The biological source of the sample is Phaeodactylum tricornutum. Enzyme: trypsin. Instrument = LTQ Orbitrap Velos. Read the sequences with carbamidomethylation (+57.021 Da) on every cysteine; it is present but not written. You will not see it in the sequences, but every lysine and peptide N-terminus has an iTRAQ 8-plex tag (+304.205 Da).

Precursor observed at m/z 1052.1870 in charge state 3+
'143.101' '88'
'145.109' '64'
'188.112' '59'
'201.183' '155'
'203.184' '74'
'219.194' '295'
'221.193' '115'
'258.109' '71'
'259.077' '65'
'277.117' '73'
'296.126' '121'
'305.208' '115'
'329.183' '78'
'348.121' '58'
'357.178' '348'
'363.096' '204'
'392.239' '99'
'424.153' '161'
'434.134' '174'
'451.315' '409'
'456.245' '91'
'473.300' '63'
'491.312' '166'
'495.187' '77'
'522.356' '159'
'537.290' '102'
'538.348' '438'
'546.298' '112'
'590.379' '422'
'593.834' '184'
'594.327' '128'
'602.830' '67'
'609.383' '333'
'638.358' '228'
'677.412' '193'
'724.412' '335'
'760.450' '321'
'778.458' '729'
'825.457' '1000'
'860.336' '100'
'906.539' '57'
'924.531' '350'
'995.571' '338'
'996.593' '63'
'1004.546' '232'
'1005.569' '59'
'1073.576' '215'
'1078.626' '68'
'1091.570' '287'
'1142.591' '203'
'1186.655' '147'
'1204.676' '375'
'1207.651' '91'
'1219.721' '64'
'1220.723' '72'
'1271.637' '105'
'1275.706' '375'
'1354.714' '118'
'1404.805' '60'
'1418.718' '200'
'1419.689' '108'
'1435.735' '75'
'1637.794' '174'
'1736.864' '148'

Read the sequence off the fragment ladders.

The precursor, m/z 1052.1870 with charge state 3+, has neutral mass 3153.539 Da.

Start at 19.018 (water plus a proton) and follow the y series from the C-terminus:
y1 451.315: +432.297 = K(+304.21)
y2 538.348: +87.033 = S
y3 609.383: +71.035 = A
y4 724.412: +115.029 = D
y5 825.457: +101.045 = T
y6 924.531: +99.074 = V
y7 995.571: +71.040 = A
y8 1142.591: +147.020 = M(+15.99)
y9 1271.637: +129.046 = E
y10 1418.718: +147.081 = F
The gap from the last y ion to the whole peptide (MH+) is 1735.83, which corresponds to an unread stretch

From the N-terminus, the b series, with one proton (1.007) as its origin:
b1 392.239: +391.232 = S with the terminal +304.21
b2 491.312: +99.073 = V
b3 590.379: +99.067 = V
b4 677.412: +87.033 = S
b5 778.458: +101.046 = T
b7 1004.546: +226.088 = possibly E + P
b8 1091.570: +87.024 = S
b10 1275.706: +184.136 = possibly A + L/I
b11 1435.735: +160.029 = C(+57.02)
b13 1637.794: +202.059 = possibly A + M, or D + S
b14 1736.864: +99.070 = V

Result: SVVST<gap 226.088>S<gap 184.136>C<gap 202.059>VFEM(ox)AVTDASK, incomplete where a mass is shown.

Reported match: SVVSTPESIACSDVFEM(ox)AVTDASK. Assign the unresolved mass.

226.088 = PE (calculated 226.095)
184.136 = IA (calculated 184.121)
202.059 = SD (calculated 202.059)
Peptide mass: 3153.567 Da (calculated).

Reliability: high, 99%
Labelled peaks: 825.457 -> y5, 778.458 -> b5, 538.348 -> y2, 590.379 -> b3, 451.315 -> y1, 1204.676 -> b9, 1275.706 -> b10, 924.531 -> y6, 995.571 -> y7, 724.412 -> y4, 609.383 -> y3, 760.450 -> b5-H2O, 1091.570 -> b8, 1004.546 -> b7, 1073.576 -> b8-H2O, 363.096 -> internal CSD, 1142.591 -> y8, 1418.718 -> y10, 677.412 -> b4, 1637.794 -> b13, 434.134 -> internal ACSD, 491.312 -> b2, 424.153 -> internal FEM(ox), 1736.864 -> b14, 1186.655 -> b9-H2O, 1354.714 -> y10-CH4SO, 1271.637 -> y9, 392.239 -> b1, 495.187 -> internal FEM(ox)A, 1435.735 -> b11, 277.117 -> internal FE, 473.300 -> b2-H2O, 348.121 -> internal EM(ox)A